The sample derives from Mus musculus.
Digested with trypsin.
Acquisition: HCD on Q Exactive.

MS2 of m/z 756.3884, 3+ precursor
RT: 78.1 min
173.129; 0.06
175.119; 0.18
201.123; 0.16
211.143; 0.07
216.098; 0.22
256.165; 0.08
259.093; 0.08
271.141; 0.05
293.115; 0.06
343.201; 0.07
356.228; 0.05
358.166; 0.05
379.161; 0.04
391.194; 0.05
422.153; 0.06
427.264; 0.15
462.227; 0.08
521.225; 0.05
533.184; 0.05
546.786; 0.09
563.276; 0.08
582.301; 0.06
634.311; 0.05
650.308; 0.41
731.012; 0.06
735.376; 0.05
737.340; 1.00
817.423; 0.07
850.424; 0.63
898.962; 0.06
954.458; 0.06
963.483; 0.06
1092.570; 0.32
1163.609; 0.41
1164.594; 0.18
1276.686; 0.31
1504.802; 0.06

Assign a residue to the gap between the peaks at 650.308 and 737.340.
The step is 87.032; serine (S) has residue mass 87.032 and matches it.

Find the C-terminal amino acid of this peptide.
Arginine, written R.

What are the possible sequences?
AALSQYEEVLAK[GG]LSSTATDR (prob. 99%)

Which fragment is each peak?
y1+ (175.119), y3+ (391.194), y4+ (462.227), y5+ (563.276), y6+ (650.308), y7+ (737.340), y8+ (850.424), y9+ (1092.570), y9++ (546.786), y10+ (1163.609), y10++ (582.301), y11+ (1276.686), y13+ (1504.802), y14++ (817.423), y15++ (898.962), b3+ (256.165), b4+ (343.201), b6+ (634.311), y16-NH3++ (954.458), int(LS-CO) (173.129), int(LS) (201.123), int(SQ) (216.098), int(EE) (259.093), int(YE) (293.115), int(K[GG]L) (356.228), int(SQY) (379.161), int(YEE) (422.153), int(LAK[GG]) (427.264), int(YEEV) (521.225)

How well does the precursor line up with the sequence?
Computed m/z 756.3886, giving -0.3 ppm error.

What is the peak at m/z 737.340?
m/z 737.340 represents y7+, namely the last 7 residues (SSTATDR), charge 1+.

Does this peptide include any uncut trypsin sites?
No.